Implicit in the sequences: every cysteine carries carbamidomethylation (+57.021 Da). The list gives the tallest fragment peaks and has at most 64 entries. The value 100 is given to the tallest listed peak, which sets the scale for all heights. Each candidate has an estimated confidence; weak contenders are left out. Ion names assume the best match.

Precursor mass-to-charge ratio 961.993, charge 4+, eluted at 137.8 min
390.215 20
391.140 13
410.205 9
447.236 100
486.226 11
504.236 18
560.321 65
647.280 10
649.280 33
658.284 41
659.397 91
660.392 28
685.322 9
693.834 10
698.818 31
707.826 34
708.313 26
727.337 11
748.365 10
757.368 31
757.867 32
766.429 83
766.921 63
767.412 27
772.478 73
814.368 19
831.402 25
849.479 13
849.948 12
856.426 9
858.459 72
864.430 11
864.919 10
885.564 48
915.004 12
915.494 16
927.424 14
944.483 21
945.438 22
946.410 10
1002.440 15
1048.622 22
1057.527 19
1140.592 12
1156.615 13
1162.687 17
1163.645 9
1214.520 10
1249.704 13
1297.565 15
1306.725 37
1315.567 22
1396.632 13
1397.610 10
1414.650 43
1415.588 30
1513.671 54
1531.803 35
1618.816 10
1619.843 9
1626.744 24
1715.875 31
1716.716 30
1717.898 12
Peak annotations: 390.215 [y3], 447.236 [y4], 560.321 [y5], 659.397 [y6], 772.478 [y7], 885.564 [y8], 1048.622 [y9], 1162.687 [y10], 1249.704 [y11], 1306.725 [y12], 766.429 [y14++], 858.459 [y16++], 915.004 [y17++], 727.337 [b6], 814.368 [b7], 1002.440 [b9], 1214.520 [b11], 1315.567 [b12], 658.284 [b12++], 1414.650 [b13], 707.826 [b13++], 1513.671 [b14], 757.368 [b14++], 864.430 [b16++], 849.479 [y16-H2O++], 849.948 [y16-NH3++], 1619.843 [y31-NH3++], 1297.565 [b12-H2O], 649.280 [b12-H2O++], 1396.632 [b13-H2O], 698.818 [b13-H2O++], 410.205 [internal-PSPQ], 757.867 [b14++ isotope]
Proposed sequence: VMDMLHSMGPDTVVITSSDLPSPQGSNYLIVLGSQR
Probability correct: 99%
PTMs: none | Chemical formula: C165H270N44O55S3 | Share of listed intensity explained: 65% | Bond coverage: 21 of 35 | Source protein: Pyridoxal kinase (PDXK, O00764) | Protein positions: 171-206 | Organism: Homo sapiens | Order not fixed by the main ion series: V1-H6, M8-G9, P10-D11, I15-T16, S17-D19, P21-S22, P23-Q24, S34-R36

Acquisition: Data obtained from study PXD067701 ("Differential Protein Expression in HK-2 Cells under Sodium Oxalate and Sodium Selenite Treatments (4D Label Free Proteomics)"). Taxonomy: Homo sapiens. The sample was digested using trypsin. Which instrument and fragmentation? Q Exactive and HCD.